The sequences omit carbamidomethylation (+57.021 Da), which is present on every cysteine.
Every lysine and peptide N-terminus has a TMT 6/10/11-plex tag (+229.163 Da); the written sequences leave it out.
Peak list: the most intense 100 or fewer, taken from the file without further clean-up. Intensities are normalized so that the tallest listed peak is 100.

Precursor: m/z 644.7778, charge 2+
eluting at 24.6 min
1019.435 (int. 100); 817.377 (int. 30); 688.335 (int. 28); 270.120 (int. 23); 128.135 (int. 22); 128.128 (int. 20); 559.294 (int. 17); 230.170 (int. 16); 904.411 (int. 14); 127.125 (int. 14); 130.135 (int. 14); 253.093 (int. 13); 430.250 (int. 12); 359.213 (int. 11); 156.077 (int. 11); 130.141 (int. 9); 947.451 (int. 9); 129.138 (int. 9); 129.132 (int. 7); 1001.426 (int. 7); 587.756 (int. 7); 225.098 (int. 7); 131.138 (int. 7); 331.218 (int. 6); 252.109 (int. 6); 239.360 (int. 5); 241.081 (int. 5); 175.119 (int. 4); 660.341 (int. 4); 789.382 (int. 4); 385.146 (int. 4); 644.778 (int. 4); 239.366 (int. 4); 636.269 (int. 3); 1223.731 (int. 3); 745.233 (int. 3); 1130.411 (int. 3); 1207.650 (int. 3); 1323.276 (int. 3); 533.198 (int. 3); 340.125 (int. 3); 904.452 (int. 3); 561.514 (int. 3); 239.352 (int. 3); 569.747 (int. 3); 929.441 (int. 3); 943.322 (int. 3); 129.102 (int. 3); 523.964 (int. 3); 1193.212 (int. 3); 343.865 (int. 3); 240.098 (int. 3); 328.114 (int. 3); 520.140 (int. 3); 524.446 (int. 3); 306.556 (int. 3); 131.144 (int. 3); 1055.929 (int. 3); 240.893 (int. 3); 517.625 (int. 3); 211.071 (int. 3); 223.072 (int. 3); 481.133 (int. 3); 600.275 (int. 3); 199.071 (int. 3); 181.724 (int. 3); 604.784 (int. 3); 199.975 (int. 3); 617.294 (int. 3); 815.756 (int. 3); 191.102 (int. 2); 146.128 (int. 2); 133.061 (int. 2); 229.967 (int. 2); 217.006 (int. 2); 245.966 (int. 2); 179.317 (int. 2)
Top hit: EAEEESDHN - high
Chemical formula: C48[13C]4H78N13[15N]O24; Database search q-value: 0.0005; Protein match: Eukaryotic translation initiation factor 4 gamma 1 (EIF4G1, Q04637); Taxon: Homo sapiens; Observed mass: 1287.541 Da; Stretches of unproven order: none
Identified fragments:
- y(1), 133.061
- y(2), 270.120
- y(3), 385.146
- b(1), 359.213
- b(2), 430.250
- b(3), 559.294
- b(4), 688.335
- b(5), 817.377
- b(6), 904.411
- b(7), 1019.435
- y(2)-H2O, 252.109
- y(2)-NH3, 253.093
- b(7)-H2O, 1001.426
- b(8)-H2O^2, 569.747
- a(1), 331.218
- a(4), 660.341
- a(5), 789.382
- prec-NH3^2, 636.269
- prec^2, 644.778
- internal SDH, 340.125
- cleaved tag, 230.170
- tag reporter, 127.125
- tag reporter, 128.128
- tag reporter, 128.135
- tag reporter, 129.132
- tag reporter, 129.138
- tag reporter, 130.135
- tag reporter, 130.141
- tag reporter, 131.138
- tag reporter, 131.144

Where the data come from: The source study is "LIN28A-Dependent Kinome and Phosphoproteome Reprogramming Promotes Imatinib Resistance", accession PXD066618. The sample comes from Homo sapiens. Proteolytic enzyme: trypsin. Instrument: Q Exactive Plus (fragmentation by HCD).